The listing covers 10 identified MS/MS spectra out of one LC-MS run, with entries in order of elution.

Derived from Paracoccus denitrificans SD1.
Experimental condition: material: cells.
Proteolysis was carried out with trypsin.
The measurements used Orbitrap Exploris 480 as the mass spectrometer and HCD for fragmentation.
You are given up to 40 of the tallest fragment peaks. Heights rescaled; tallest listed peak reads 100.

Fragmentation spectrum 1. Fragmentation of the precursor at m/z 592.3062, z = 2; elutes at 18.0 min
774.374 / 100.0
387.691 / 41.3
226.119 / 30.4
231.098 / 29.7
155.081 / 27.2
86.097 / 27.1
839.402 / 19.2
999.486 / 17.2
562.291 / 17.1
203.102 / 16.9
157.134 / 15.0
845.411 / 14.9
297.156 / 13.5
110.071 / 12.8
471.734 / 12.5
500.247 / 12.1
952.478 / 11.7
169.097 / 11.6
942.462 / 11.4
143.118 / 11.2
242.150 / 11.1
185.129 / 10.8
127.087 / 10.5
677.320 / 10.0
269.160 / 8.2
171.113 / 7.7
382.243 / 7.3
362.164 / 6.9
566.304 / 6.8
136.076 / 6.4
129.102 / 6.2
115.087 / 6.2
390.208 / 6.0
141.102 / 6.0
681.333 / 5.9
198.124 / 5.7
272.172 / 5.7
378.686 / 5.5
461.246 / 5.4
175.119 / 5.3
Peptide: LAGPAPDTASAGR (confidence 0.99)
Peak identities: 175.119 is y1, 390.208 is y4, 461.246 is y5, 562.291 is y6, 677.320 is y7, 774.374 is y8, 387.691 is y8++, 845.411 is y9, 942.462 is y10, 471.734 is y10++, 999.486 is y11, 500.247 is y11++, 185.129 is b2, 242.150 is b3, 952.478 is b11, 378.686 is y8-H2O++, 157.134 is a2, 127.087 is int GP-CO, 141.102 is int PA-CO, 155.081 is int GP, 169.097 is int PA, 226.119 is int AGP, 297.156 is int AGPA, 86.097 is imm L/I

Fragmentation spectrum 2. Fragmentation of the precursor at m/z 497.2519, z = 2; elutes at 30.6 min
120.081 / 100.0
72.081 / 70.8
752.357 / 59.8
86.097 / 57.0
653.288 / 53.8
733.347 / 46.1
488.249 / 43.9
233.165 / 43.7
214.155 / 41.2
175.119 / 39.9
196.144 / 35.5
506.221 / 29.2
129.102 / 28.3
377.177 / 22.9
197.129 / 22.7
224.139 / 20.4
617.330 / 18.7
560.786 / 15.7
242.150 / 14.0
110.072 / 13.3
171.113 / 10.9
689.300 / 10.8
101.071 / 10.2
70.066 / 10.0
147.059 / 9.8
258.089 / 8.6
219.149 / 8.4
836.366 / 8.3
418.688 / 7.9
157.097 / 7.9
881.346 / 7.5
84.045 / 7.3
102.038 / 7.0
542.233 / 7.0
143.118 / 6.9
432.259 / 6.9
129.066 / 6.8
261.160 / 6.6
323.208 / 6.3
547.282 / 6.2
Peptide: QIVFESDR (confidence 0.99)
Peak identities: 175.119 is y1, 377.177 is y3, 506.221 is y4, 653.288 is y5, 752.357 is y6, 242.150 is b2, 617.330 is b5, 224.139 is b2-H2O, 323.208 is b3-H2O, 101.071 is a1, 214.155 is a2, 488.249 is p-H2O++, 72.081 is imm V, 84.045 is imm E-H2O, 86.097 is imm L/I, 120.081 is imm F

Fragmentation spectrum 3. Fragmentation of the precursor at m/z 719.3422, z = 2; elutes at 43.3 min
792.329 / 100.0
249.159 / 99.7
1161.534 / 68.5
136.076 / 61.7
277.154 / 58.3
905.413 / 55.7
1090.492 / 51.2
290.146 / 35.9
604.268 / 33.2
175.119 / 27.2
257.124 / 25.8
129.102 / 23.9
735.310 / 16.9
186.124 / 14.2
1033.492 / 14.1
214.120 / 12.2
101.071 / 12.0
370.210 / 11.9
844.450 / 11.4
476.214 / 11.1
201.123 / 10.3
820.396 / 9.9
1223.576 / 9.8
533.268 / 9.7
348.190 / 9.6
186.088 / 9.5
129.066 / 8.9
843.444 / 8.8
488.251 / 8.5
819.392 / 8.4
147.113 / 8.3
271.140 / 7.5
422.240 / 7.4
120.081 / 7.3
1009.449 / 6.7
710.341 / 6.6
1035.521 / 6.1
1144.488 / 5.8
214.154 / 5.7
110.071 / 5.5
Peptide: YLAGQLGMGAADDR (confidence 0.99)
Peak identities: 175.119 is y1, 290.146 is y2, 476.214 is y4, 604.268 is y6, 735.310 is y7, 792.329 is y8, 905.413 is y9, 1090.492 is y11, 1161.534 is y12, 277.154 is b2, 348.190 is b3, 533.268 is b5, 1144.488 is y12-NH3, 249.159 is a2, 710.341 is p-H2O++, 129.066 is int AG, 186.088 is int GQ, 257.124 is int AGQ, 370.210 is int LAGQ, 101.071 is imm Q, 136.076 is imm Y

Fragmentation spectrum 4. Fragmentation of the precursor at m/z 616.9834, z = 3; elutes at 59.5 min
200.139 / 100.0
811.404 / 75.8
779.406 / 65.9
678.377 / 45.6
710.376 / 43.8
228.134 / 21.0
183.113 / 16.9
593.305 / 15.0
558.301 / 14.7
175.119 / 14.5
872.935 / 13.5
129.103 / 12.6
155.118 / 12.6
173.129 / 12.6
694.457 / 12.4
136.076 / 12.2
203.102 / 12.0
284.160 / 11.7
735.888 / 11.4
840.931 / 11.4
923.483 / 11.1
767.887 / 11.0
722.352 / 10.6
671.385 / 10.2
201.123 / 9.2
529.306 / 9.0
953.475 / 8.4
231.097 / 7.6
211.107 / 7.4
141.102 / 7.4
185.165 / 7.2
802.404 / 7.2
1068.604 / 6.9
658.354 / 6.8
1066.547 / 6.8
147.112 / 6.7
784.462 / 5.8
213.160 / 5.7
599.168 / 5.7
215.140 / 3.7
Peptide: NLSDMRPISIETGIM[+15.9949]R (confidence 0.90)
Peak identities: 175.119 is y1, 593.305 is y5, 722.352 is y6, 710.376 is y12++, 767.887 is y13++, 811.404 is y14++, 228.134 is b2, 529.306 is y5-CH4SO, 658.354 is y6-CH4SO, 1068.604 is y10-CH4SO, 678.377 is y12-CH4SO++, 735.888 is y13-CH4SO++, 779.406 is y14-CH4SO++, 802.404 is y14-H2O++, 211.107 is b2-NH3, 200.139 is a2, 173.129 is int LS-CO, 183.113 is int LS-H2O, 201.123 is int LS, 203.102 is int ET-CO, 231.097 is int ET

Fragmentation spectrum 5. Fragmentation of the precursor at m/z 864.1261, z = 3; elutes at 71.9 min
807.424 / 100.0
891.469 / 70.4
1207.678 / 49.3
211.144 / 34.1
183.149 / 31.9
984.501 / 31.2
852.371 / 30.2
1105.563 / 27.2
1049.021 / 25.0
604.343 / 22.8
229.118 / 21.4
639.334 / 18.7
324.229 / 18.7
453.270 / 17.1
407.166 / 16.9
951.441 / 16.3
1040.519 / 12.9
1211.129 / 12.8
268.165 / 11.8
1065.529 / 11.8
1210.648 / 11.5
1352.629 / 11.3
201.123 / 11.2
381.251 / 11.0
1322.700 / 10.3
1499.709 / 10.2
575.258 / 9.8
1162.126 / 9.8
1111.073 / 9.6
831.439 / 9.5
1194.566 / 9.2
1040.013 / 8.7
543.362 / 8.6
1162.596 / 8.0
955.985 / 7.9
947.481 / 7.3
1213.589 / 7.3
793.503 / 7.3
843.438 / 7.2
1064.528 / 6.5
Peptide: VAPLLEGEPAPGHDPSTEHLAALIR (confidence 0.99)
Peak identities: 543.362 is y5, 793.503 is y7, 1207.678 is y11, 604.343 is y11++, 1322.700 is y12, 807.424 is y15++, 891.469 is y17++, 955.985 is y18++, 984.501 is y19++, 1049.021 is y20++, 1105.563 is y21++, 268.165 is b3, 381.251 is b4, 947.481 is y18-NH3++, 1040.013 is y20-H2O++, 183.149 is int PL-CO, 211.144 is int PL, 324.229 is int PLL, 407.166 is int PGHD, 453.270 is int PLLE, 575.258 is int PAPGHD, 639.334 is int PLLEGE, 1040.519 is y20-H2O++ M+1

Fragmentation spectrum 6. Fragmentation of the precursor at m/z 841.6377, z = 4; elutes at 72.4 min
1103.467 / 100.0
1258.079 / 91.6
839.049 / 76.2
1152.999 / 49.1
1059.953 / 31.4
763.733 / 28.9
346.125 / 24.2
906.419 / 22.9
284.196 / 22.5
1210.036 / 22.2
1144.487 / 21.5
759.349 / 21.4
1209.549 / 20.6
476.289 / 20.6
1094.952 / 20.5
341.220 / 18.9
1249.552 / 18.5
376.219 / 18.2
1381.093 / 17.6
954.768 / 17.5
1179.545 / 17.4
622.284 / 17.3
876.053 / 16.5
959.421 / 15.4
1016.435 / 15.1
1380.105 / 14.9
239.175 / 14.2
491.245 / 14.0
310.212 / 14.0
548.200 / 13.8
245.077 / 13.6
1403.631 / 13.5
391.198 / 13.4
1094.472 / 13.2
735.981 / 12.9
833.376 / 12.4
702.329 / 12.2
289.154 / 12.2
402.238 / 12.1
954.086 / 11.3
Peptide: GILGYTDEPLVSSDFNHDSHSSVFHMDQTK (confidence 0.99)
Peak identities: 376.219 is y3, 491.245 is y4, 622.284 is y5, 759.349 is y6, 906.419 is y7, 1179.545 is y10, 1403.631 is y12, 702.329 is y12++, 1016.435 is y17++, 1059.953 is y18++, 1103.467 is y19++, 735.981 is y19+++, 1152.999 is y20++, 1209.549 is y21++, 1258.079 is y22++, 839.049 is y22+++, 1380.105 is y24++, 954.086 is y25+++, 284.196 is b3, 341.220 is b4, 1094.472 is y19-H2O++, 1094.952 is y19-NH3++, 1144.487 is y20-NH3++, 1249.552 is y22-NH3++, 245.077 is int DE, 310.212 is int PLV, 346.125 is int TDE

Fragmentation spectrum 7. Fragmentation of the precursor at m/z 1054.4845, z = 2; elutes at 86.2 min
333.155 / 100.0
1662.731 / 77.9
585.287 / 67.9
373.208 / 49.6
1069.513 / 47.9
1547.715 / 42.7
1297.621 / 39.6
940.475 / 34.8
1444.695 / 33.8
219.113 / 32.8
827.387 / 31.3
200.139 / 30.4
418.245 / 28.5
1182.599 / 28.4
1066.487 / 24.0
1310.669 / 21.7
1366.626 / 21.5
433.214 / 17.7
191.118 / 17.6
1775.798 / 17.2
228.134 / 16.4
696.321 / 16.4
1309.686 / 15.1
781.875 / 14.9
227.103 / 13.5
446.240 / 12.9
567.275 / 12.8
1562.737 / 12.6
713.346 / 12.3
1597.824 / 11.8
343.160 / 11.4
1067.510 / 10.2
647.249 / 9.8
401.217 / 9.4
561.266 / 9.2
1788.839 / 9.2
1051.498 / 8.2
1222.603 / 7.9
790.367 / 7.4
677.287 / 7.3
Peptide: FANIDCFDIELNQPDPEK (confidence 0.90)
Peak identities: 373.208 is y3, 585.287 is y5, 713.346 is y6, 827.387 is y7, 940.475 is y8, 1069.513 is y9, 1182.599 is y10, 1297.621 is y11, 1444.695 is y12, 1547.715 is y13, 1662.731 is y14, 1775.798 is y15, 219.113 is b2, 333.155 is b3, 446.240 is b4, 561.266 is b5, 567.275 is y5-H2O, 696.321 is y6-NH3, 1051.498 is y9-H2O, 647.249 is b6-NH3, 191.118 is a2, 418.245 is a4, 200.139 is int NI-CO, 227.103 is int PE, 228.134 is int NI, 343.160 is int NID

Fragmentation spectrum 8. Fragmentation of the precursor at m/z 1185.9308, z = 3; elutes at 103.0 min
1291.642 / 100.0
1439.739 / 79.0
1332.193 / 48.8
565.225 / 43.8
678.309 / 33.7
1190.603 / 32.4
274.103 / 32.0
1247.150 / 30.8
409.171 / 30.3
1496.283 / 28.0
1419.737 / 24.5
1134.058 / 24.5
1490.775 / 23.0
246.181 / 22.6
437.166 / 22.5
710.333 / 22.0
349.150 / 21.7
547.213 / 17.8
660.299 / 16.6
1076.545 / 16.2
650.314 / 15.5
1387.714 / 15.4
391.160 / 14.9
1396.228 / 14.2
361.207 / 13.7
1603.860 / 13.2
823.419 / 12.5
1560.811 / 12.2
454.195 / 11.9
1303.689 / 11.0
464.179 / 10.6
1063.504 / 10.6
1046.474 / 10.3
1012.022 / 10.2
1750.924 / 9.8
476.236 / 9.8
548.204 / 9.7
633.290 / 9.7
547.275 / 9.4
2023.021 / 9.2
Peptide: TDGYQISQGLLLDEGSQFLAKPELEIYADDVK (confidence 0.99)
Peak identities: 246.181 is y2, 361.207 is y3, 476.236 is y4, 547.275 is y5, 710.333 is y6, 823.419 is y7, 1291.642 is y11, 1419.737 is y12, 1490.775 is y13, 1603.860 is y14, 1750.924 is y15, 2023.021 is y18, 1012.022 is y18++, 1076.545 is y19++, 1134.058 is y20++, 1190.603 is y21++, 1247.150 is y22++, 1303.689 is y23++, 1332.193 is y24++, 1396.228 is y25++, 1439.739 is y26++, 1496.283 is y27++, 274.103 is b3, 437.166 is b4, 565.225 is b5, 678.309 is b6, 1063.504 is b10, 1387.714 is y25-NH3++, 547.213 is b5-H2O, 548.204 is b5-NH3, 660.299 is b6-H2O, 1046.474 is b10-NH3, 409.171 is a4, 650.314 is a6, 349.150 is int GYQ, 464.179 is int DGYQ

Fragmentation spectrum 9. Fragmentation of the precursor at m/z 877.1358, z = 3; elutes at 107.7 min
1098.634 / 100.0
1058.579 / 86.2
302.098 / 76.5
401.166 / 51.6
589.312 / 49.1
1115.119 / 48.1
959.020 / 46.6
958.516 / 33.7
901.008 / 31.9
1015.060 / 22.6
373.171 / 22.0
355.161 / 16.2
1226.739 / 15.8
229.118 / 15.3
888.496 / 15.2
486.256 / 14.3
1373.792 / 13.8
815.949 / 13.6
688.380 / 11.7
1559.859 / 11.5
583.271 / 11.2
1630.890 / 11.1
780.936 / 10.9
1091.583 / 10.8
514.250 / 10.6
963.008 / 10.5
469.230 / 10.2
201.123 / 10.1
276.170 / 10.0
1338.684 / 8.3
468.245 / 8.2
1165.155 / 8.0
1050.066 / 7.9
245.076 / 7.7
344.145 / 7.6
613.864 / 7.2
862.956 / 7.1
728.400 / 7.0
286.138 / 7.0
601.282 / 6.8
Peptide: GDEVISIDGLAGEFKPLSLVPCTIR (confidence 0.90)
Peak identities: 589.312 is y5, 688.380 is y6, 888.496 is y8, 1098.634 is y10, 1226.739 is y11, 613.864 is y11++, 1373.792 is y12, 1559.859 is y14, 1630.890 is y15, 815.949 is y15++, 901.008 is y17++, 958.516 is y18++, 1015.060 is y19++, 1058.579 is y20++, 1115.119 is y21++, 302.098 is b3, 401.166 is b4, 514.250 is b5, 601.282 is b6, 1050.066 is y20-NH3++, 583.271 is b6-H2O, 373.171 is a4, 486.256 is a5, 201.123 is int IS, 229.118 is int EV, 245.076 is int DE, 276.170 is int FK, 286.138 is int IDG, 344.145 is int DEV, 959.020 is y18++ M+1

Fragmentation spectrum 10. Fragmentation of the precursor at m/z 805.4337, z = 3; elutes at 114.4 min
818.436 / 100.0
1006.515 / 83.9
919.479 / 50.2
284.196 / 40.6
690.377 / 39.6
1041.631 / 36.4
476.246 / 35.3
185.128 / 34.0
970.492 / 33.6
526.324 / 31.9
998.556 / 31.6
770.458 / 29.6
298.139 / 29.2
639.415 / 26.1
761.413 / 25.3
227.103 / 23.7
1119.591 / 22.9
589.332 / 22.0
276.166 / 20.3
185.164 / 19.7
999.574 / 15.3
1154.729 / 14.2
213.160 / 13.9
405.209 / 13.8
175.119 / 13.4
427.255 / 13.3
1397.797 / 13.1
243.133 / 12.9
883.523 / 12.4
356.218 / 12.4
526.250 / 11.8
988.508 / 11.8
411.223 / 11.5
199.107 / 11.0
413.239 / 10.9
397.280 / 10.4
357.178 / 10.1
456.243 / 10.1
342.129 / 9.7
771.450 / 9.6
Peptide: LAVLELMLDPEALSTGATLAETR (confidence 0.99)
Peak identities: 175.119 is y1, 276.166 is y2, 405.209 is y3, 476.246 is y4, 589.332 is y5, 690.377 is y6, 761.413 is y7, 818.436 is y8, 919.479 is y9, 1006.515 is y10, 1119.591 is y11, 185.128 is b2, 284.196 is b3, 397.280 is b4, 526.324 is b5, 883.523 is b8, 998.556 is b9, 988.508 is y10-H2O, 185.164 is int VL-CO, 199.107 is int PE-CO, 213.160 is int VL, 227.103 is int PE, 243.133 is int LE, 298.139 is int PEA, 342.129 is int DPE, 356.218 is int LEL, 411.223 is int PEAL, 413.239 is int AVLE